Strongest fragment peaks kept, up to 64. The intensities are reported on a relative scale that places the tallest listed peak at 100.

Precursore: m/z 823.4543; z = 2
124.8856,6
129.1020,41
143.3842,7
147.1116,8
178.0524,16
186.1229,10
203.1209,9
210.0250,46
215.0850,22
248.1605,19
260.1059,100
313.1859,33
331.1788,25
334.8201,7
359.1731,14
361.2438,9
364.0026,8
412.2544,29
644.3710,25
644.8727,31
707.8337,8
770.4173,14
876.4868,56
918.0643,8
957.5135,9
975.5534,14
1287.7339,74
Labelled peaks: 147.1116 -> y1 +K, 248.1605 -> y2 +T, 361.2438 -> y3 +L, 876.4868 -> y8, 975.5534 -> y9 +V, 1287.7339 -> y12 +PSK, 644.3710 -> y12^2+, 260.1059 -> b3 +AGM, 359.1731 -> b4 +V, 770.4173 -> b8, 129.1020 -> y1-H2O, 331.1788 -> a4, 313.1859 -> internal-PSK, 412.2544 -> internal-VPSK, 644.8727 -> y12^2+ M+1
Candidate: AGMVPSKVPTSMVLTK
Confidence: very likely
Modified residues: none
Molecular formula: C72H128N18O21S2
Monoisotopic mass: 1644.8943 Da
Share of listed intensity explained: 76%
Backbone bonds with an ion: 7 of 15
Species: Homo sapiens
Precursor neutral mass: 1644.894 Da
Residues whose order the peaks leave open: A1-M3, P5-K7, P9-V13

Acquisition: The study's record names Homo sapiens and Mus musculus. enzyme=trypsin. What were the spectra measured on? Q Exactive.